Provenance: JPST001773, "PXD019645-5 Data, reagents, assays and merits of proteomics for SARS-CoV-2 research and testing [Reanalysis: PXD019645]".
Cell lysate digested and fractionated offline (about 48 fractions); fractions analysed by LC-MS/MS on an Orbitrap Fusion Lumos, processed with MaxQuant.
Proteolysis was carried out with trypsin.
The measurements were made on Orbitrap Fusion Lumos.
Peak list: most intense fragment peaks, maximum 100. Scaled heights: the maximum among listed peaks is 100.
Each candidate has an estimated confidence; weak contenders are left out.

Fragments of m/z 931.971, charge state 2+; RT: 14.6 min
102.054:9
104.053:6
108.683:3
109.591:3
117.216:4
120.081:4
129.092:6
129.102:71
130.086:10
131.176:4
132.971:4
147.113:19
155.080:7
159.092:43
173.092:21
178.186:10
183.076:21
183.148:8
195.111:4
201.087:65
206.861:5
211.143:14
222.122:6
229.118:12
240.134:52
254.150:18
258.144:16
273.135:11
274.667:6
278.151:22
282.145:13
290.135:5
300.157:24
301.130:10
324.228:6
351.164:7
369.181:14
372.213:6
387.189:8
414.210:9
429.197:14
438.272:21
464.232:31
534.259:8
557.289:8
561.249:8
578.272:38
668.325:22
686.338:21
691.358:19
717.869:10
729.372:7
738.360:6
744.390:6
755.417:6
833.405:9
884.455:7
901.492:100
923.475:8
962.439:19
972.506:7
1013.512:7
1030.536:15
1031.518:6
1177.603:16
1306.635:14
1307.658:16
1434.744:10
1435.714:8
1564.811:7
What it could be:
1. EAVEKEFEPLLNWMK [0.99]
Modified residues: none
Chemical formula: C86H131N19O25S
Theoretical neutral mass: 1861.9284 Da
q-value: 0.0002
Fragment annotation: 901.49 (y7); 129.10 (y1-H2O); 201.09 (b2); 240.13 (internal-EK-H2O); 159.09 (immonium W); 578.27 (y4); 464.23 (y3); 300.16 (b3); 278.15 (y2); 668.33 (b6-H2O); 173.09 (a2); 438.27 (internal-PLLN); 686.34 (b6); 183.08 (b2-H2O); 962.44 (b8); 147.11 (y1); 691.36 (y5); 258.14 (internal-EK); 1177.60 (y9); 1030.54 (y8); 429.20 (b4); 211.14 (internal-PL); 1306.64 (y10); 282.15 (b3-H2O); 229.12 (internal-VE); 273.14 (internal-NW-CO); 717.87 (y11²⁺); 130.09 (y1-NH3); 1434.74 (y11); 301.13 (internal-NW); 102.05 (a1); 833.41 (b7); 414.21 (internal-LNW); 557.29 (b5); 387.19 (internal-EKE); 561.25 (y4-NH3); 183.15 (internal-PL-CO); 1013.51 (y8-NH3); 884.46 (y7-NH3); 104.05 (immonium M); 324.23 (internal-PLL); 120.08 (immonium F)